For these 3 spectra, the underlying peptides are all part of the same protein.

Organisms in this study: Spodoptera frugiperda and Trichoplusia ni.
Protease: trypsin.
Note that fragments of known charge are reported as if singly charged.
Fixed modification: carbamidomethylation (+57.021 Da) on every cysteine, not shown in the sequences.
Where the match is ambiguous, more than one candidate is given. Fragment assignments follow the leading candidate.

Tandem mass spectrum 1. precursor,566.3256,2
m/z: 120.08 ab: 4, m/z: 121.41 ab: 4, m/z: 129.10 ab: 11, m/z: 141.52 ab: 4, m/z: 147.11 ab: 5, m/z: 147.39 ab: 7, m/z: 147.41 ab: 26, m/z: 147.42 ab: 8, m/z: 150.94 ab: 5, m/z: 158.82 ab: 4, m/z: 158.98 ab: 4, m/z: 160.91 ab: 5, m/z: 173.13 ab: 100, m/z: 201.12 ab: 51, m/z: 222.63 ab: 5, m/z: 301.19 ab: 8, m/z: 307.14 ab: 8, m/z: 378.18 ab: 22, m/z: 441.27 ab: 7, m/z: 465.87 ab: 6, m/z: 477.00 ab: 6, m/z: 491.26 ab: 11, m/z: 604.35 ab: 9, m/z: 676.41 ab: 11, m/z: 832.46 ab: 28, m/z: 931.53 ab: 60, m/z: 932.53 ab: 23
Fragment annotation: y1-H2O (129.10), y1 (147.11), a2 (173.13), b2 (201.12), y2 (307.14), y3 (378.18), int. VDLL (441.27), y4 (491.26), y5 (604.35), y7 (832.46), y8 (931.53)
Assignment: TVVDLLIACK
Match probability: 99%

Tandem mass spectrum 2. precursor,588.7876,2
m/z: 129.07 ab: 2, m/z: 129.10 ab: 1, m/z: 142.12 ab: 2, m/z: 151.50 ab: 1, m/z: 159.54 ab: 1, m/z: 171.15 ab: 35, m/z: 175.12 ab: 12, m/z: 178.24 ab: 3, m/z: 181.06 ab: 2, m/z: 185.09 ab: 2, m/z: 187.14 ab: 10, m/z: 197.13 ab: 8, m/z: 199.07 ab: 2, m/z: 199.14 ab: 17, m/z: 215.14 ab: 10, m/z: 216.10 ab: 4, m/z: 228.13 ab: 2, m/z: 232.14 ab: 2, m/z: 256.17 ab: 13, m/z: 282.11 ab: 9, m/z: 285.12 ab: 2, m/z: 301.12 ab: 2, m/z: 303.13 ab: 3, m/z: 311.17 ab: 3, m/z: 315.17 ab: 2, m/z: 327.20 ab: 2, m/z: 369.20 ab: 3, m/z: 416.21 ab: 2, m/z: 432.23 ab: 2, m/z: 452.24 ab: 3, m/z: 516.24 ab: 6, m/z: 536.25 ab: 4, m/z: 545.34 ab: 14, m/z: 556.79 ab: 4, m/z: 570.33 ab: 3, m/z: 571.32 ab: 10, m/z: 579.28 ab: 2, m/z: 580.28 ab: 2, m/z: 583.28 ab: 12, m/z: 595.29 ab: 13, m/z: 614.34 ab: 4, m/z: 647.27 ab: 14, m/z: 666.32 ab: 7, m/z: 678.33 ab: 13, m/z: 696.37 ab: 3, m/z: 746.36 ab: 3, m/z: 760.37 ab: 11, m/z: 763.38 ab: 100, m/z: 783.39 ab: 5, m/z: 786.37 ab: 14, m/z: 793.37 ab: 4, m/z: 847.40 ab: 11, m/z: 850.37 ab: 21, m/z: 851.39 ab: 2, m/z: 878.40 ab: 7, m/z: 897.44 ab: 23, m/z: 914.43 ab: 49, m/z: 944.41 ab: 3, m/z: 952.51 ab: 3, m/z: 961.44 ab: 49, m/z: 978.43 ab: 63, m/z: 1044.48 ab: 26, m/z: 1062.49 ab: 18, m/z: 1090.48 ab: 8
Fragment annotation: a2 (171.15), y1 (175.12), b2 (199.14), int. VGA (228.13), b3 (256.17), int. GAGD (301.12), b4 (327.20), y4 (536.25), precursor-CH4SO 2+ (556.79), precursor-NH3 2+ (580.28), y6 (678.33), y8-CH4SO (786.37), y7 (793.37), y8 (850.37), y10-CH4SO (914.43), y10 (978.43)
Assignment: VVGAGDAADM[+15.9949]VR
Match probability: 95%
Probable co-eluting peptide: LTNSLMM[+15.9949]HGR (2+), giving b2 (215.14), y2 (232.14), y3 (369.20), b4 (416.21), y4 (516.24), y5 (647.27), y7 (847.40), y8 (961.44)

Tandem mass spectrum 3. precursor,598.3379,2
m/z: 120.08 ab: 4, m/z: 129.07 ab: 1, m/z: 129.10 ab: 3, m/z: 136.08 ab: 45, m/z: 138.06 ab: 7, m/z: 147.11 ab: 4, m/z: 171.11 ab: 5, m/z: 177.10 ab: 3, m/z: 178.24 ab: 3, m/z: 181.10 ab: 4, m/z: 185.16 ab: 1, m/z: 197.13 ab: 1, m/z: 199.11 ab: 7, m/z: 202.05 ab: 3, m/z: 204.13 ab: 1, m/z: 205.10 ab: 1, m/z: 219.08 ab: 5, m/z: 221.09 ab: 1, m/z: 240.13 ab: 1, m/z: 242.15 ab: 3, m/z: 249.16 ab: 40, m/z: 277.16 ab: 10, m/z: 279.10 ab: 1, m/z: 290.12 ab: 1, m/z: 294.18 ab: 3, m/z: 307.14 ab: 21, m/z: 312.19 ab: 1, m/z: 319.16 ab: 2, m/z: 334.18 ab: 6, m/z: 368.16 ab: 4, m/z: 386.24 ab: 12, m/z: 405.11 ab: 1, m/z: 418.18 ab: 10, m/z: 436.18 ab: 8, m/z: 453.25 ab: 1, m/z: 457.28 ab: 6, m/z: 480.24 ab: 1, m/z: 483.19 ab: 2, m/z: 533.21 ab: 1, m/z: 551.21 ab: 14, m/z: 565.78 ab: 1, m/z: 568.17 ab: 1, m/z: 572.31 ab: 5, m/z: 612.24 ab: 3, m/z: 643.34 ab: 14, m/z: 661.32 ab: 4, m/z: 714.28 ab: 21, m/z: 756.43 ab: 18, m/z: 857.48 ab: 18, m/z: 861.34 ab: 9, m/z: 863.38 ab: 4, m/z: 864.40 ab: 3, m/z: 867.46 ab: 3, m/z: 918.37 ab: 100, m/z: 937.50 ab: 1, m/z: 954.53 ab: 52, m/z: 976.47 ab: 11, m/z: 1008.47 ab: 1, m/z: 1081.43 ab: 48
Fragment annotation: b2 (129.07), y1-H2O (129.10), y1 (147.11), int. APA (240.13), b3 (242.15), int. LPT-H2O (294.18), int. LPT (312.19), y4 (386.24), y5 (457.28), y6 (572.31), y7 (643.34), y8 (756.43), y9 (857.48), y10-NH3 (937.50), y10 (954.53)
Assignment: GALPTLADAPAAK
Match probability: 99%

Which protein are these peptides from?
Talin-1 isoform X1 (LOC113499982, A0A7E5W6Y1, Trichoplusia ni).